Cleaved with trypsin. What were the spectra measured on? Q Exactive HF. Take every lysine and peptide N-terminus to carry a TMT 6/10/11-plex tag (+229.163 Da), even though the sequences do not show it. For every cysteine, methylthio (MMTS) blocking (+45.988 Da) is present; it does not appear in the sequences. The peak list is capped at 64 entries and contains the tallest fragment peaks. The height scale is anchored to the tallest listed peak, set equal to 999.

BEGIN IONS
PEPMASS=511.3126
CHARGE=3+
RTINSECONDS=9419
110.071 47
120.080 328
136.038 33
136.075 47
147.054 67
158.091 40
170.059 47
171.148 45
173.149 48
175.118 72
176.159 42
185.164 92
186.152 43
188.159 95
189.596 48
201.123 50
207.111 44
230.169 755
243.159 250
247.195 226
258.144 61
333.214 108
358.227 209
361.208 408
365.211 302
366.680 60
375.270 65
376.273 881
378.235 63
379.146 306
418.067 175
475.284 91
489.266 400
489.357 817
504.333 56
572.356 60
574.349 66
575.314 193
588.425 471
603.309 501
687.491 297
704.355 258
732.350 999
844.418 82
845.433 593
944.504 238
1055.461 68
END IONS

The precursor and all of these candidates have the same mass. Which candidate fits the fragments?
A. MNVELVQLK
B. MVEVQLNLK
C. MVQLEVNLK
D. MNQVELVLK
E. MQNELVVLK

E
The b and y ions that match come to 3 for A, 3 for B, 3 for C, 6 for D and 10 for E.

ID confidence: very strong
Peaks accounted for: {"230.169": "cleaved tag", "333.214": "a1", "361.208": "b1", "376.273": "y1", "489.266": "b2", "489.357": "y2", "575.314": "a3", "588.425": "y3", "603.309": "b3", "687.491": "y4", "704.355": "a4", "732.350": "b4", "845.433": "b5", "944.504": "b6"}